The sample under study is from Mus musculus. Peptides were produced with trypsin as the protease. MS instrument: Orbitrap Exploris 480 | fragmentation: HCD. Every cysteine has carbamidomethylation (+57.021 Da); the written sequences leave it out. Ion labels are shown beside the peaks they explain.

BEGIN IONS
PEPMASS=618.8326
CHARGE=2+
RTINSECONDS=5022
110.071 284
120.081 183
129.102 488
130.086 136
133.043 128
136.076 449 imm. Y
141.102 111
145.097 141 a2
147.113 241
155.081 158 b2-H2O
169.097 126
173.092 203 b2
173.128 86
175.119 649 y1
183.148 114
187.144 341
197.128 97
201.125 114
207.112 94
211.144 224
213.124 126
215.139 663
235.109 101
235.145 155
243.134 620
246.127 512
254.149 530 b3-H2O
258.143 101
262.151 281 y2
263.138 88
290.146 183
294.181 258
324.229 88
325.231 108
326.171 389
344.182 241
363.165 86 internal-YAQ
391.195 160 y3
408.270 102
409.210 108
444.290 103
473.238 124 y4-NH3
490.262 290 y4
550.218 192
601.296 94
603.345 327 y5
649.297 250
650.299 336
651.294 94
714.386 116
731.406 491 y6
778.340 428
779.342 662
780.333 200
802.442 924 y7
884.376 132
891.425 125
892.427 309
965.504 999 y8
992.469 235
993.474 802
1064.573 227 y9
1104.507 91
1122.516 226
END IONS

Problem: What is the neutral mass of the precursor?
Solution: 1235.651 Da, obtained as 2 × (m/z − 1.00728).

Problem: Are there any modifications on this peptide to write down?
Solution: No, there is none to report.

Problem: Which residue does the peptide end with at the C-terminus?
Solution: Arginine, symbol R.

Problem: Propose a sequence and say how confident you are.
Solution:
  ATVYAQLVESR - 99%